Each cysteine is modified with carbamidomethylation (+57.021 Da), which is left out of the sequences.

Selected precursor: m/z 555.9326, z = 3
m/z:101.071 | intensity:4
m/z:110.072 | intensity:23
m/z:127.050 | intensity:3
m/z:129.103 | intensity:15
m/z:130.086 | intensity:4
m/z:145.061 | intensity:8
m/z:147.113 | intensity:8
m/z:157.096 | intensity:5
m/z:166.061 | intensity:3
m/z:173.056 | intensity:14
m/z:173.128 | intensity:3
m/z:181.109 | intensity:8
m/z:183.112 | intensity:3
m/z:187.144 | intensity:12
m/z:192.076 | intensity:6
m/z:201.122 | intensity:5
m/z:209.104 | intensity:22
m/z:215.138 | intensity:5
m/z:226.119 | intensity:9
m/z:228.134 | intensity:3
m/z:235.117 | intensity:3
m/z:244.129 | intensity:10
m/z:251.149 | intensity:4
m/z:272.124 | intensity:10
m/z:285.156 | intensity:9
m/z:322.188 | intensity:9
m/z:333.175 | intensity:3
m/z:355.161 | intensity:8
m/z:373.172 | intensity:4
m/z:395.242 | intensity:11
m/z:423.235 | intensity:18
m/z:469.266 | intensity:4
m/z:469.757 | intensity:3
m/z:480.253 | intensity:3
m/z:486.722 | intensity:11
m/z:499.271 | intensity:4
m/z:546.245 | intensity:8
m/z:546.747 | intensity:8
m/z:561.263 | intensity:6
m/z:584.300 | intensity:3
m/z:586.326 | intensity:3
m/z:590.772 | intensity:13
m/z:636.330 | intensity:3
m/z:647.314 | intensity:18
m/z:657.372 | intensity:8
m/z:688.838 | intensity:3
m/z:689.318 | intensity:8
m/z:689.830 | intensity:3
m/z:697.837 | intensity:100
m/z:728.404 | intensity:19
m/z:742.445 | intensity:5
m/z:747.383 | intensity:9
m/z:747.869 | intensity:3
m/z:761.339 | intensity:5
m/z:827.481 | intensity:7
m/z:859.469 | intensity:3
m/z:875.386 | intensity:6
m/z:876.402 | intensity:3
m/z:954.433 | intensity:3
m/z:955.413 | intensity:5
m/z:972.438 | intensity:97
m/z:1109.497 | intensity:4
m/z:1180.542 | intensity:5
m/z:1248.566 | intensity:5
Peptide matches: {"DGVTIAHPNAENNGEK": "confident, 99%"}
PTMs: none
Elemental formula: C68H108N22O27
Monoisotopic mass: 1664.7754 Da
Error: +0.3 ppm
Matched intensity: 78%
Species: Vibrio cholerae
Fragment ions:
147.113  y_1
333.175  y_3
561.263  y_5
761.339  y_7
875.386  y_8
972.438  y_9
486.722  y_9^2+
1109.497  y_10
1180.542  y_11
590.772  y_11^2+
647.314  y_12^2+
697.837  y_13^2+
173.056  b_2
272.124  b_3
373.172  b_4
129.103  y_1-18
130.086  y_1-17
954.433  y_9-18
955.413  y_9-17
546.245  y_10-18^2+
688.838  y_13-18^2+
689.318  y_13-17^2+
355.161  b_4-18
145.061  a_2
244.129  a_3
157.096  int(GV)
173.128  int(VT-28)
181.109  int(AH-28)
183.112  int(VT-18)
187.144  int(TI-28)
201.122  int(VT)
209.104  int(AH)
215.138  int(TI)
235.117  int(HP)
322.188  int(IAH)
423.235  int(TIAH)
110.072  imm. H
546.747  y_10-18^2+ isotope

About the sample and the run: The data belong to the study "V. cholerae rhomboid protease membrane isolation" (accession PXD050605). The sample derives from Vibrio cholerae O1 biovar El Tor str. N16961. Conditions of this sample: strain: N16961; material: membrane fraction; fraction: gel band 10. Proteins were proteolysed with trypsin. Measurements were performed with Orbitrap Fusion Lumos as the instrument.